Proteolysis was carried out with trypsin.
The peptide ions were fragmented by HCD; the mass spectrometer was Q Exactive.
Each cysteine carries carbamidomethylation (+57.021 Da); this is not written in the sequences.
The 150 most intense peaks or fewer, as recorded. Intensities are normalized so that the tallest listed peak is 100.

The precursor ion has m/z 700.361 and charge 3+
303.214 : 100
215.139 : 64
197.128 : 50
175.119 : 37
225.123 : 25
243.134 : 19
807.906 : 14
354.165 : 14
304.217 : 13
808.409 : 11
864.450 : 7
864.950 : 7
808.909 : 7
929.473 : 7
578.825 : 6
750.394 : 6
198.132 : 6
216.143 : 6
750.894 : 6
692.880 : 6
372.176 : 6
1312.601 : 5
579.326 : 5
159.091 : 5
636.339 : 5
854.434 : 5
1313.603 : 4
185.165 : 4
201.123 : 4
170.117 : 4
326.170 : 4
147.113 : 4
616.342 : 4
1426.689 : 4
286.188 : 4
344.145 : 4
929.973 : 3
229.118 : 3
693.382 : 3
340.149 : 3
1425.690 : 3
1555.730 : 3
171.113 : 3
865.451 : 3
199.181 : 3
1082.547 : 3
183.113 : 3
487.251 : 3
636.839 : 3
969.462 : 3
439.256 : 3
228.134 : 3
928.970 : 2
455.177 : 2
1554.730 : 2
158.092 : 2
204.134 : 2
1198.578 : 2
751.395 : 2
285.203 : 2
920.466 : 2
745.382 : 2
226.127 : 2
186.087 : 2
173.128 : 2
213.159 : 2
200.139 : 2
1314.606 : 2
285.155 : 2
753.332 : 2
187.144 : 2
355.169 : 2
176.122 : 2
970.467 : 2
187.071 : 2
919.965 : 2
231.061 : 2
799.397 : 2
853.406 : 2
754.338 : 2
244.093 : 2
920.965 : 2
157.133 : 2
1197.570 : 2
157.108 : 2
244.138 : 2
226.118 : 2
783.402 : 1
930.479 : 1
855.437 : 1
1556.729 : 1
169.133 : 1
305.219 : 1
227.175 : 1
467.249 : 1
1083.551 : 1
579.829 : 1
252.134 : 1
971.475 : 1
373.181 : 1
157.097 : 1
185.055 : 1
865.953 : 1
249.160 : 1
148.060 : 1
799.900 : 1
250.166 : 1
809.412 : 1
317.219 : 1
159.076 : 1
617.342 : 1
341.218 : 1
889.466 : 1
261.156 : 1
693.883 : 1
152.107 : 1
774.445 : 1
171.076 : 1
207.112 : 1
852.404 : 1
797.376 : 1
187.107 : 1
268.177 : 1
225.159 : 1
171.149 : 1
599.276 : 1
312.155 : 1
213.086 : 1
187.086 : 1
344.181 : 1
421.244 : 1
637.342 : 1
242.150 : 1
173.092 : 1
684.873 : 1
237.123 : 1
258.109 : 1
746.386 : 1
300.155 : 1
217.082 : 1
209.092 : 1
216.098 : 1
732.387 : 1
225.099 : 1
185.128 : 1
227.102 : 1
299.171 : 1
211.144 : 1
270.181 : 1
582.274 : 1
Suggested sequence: ELEIDDIDAALREPTDKR
Confidence: 99%
Lower-ranked matches: none found
Mods: none | Chemical formula: C88H147N25O34 | Intensity explained: 68% | Bonds covered: 12 of 17 | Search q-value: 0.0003 | Order taken from the database: E1-L2, A9-L11, P14-D16
Fragment assignments: y1-H2O (157.108), int AL-CO (157.133), y1-NH3 (158.092), int DA-CO (159.076), y1 (175.119), y1 isotope (176.122), int AL (185.128), int DA (187.071), int ID-CO (201.123), int EP-H2O (209.092), a2 (215.139), a2 isotope (216.143), int TD (217.082), b2-H2O (225.123), b2-H2O isotope (226.127), int EP (227.102), int ID (229.118), int DD (231.061), b2 (243.134), b2 isotope (244.138), int DAA (258.109), y2-H2O (285.203), y2-NH3 (286.188), int IDA (300.155), y2 (303.214), y2 isotope (304.217), y2 2nd isotope (305.219), int IDD (344.145), a3 (344.181), b3-H2O (354.165), b3-H2O isotope (355.169), b3 (372.176), b3 isotope (373.181), b4-H2O (467.249), y10++ (578.825), y10++ isotope (579.326), y10++ 2nd isotope (579.829), b5-H2O (582.274), y5 (616.342), y5 isotope (617.342), y11++ (636.339), y11++ isotope (636.839), y11++ 2nd isotope (637.342), y12++ (692.880), y12++ isotope (693.382), y12++ 2nd isotope (693.883), y6 (745.382), y6 isotope (746.386), y13++ (750.394), y13++ isotope (750.894), y13++ 2nd isotope (751.395), y14-NH3++ (799.397), y14-NH3++ isotope (799.900), y14++ (807.906), y14++ isotope (808.409), y14++ 2nd isotope (808.909), y14++ 3rd isotope (809.412), y15++ (864.450), y15++ isotope (864.950), y15++ 2nd isotope (865.451), y15++ 3rd isotope (865.953), y16-H2O++ (919.965), y16-H2O++ isotope (920.466), y16-H2O++ 2nd isotope (920.965), y16++ (928.970), b11 (1198.578)